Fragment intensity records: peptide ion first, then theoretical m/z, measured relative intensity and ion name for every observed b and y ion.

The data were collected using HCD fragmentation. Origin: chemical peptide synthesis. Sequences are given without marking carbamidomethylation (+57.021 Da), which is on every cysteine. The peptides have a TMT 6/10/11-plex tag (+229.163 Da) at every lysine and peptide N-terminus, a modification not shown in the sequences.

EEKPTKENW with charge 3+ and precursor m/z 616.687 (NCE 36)
205.097(8%)(y1) 319.140(4%)(y2) 359.213(42%)(b1) 423.260(58%)(b3(2+))
471.787(8%)(b4(2+)) 488.255(58%)(b2) 522.310(12%)(b5(2+)) 680.903(42%)(y7(2+))
745.424(100%)(y8(2+)) 805.441(19%)(y4) 822.482(8%)(b8(2+)) 906.488(8%)(y5)
1003.541(88%)(y6) 1043.614(4%)(b5)

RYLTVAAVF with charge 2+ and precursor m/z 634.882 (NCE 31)
166.086(7%)(y1) 265.155(7%)(y2) 382.237(2%)(b4(2+)) 386.271(1%)(b1)
431.771(7%)(b5(2+)) 467.290(37%)(b6(2+)) 502.808(100%)(b7(2+)) 552.342(46%)(b8(2+))
763.466(2%)(b4) 862.535(5%)(b5) 933.572(12%)(b6) 1004.609(42%)(b7)
1103.677(6%)(b8)

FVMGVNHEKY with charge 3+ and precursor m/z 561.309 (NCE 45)
182.081(1%)(y1) 377.239(100%)(b1) 403.224(7%)(y4(2+)) 476.307(92%)(b2)
507.773(2%)(b7(2+)) 539.339(58%)(y2) 572.295(1%)(b8(2+)) 607.348(51%)(b3)
664.369(92%)(b4) 668.382(36%)(y3) 763.437(21%)(b5) 805.441(6%)(y4)
877.480(17%)(b6) 919.484(2%)(y5)

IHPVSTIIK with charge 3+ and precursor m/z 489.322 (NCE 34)
240.660(8%)(b2(2+)) 245.184(1%)(y2(2+)) 289.187(12%)(b3(2+)) 338.721(29%)(b4(2+))
343.254(17%)(b1) 376.276(45%)(y1) 382.237(13%)(b5(2+)) 432.761(7%)(b6(2+))
480.313(100%)(b2) 489.303(16%)(b7(2+)) 489.360(90%)(y2) 493.826(1%)(y7(2+))
577.366(1%)(b3) 602.444(18%)(y3) 676.434(3%)(b4) 703.492(13%)(y4)
763.466(2%)(b5) 790.524(49%)(y5) 864.514(2%)(b6) 889.592(3%)(y6)

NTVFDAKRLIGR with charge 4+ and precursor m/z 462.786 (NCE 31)
175.119(21%)(y1) 307.708(5%)(y5(2+)) 344.213(5%)(b1) 348.240(100%)(y7(3+))
435.605(16%)(y9(3+)) 445.261(53%)(b2) 486.337(11%)(y6(2+)) 521.856(16%)(y7(2+))
544.329(42%)(b3) 558.675(11%)(b11(3+)) 579.369(32%)(y8(2+)) 617.863(26%)(b7(2+))
652.904(37%)(y9(2+)) 691.398(11%)(b4) 806.425(32%)(b5)

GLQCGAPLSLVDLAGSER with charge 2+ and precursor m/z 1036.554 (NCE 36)
175.119(22%)(y1) 287.192(21%)(b1) 400.276(29%)(b2) 448.215(5%)(y4)
519.252(6%)(y5) 528.334(28%)(b3) 632.336(100%)(y6) 688.365(10%)(b4)
745.386(26%)(b5) 747.363(14%)(y7) 816.424(81%)(b6) 846.432(6%)(y8)
959.516(5%)(y9) 1026.560(13%)(b8) 1046.548(5%)(y10) 1113.592(12%)(b9)
1226.677(4%)(b10) 1256.684(51%)(y12) 1384.743(17%)(y14) 1440.772(32%)(b12)
1544.774(22%)(y15) 1672.832(4%)(y16)

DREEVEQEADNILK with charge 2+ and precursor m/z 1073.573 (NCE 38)
345.197(35%)(b1) 376.276(100%)(y1) 489.360(43%)(y2) 501.298(16%)(b2)
558.280(6%)(b7(2+)) 602.444(9%)(y3) 622.801(14%)(b8(2+)) 630.341(9%)(b3)
658.320(8%)(b9(2+)) 715.833(34%)(b10(2+)) 716.487(24%)(y4) 759.383(23%)(b4)
772.855(16%)(b11(2+)) 831.514(7%)(y5) 858.452(4%)(b5) 901.478(8%)(y13(2+))
902.551(6%)(y6) 987.494(23%)(b6) 1115.553(4%)(b7) 1244.596(8%)(b8)
1315.633(5%)(b9) 1430.660(36%)(b10) 1544.703(7%)(b11)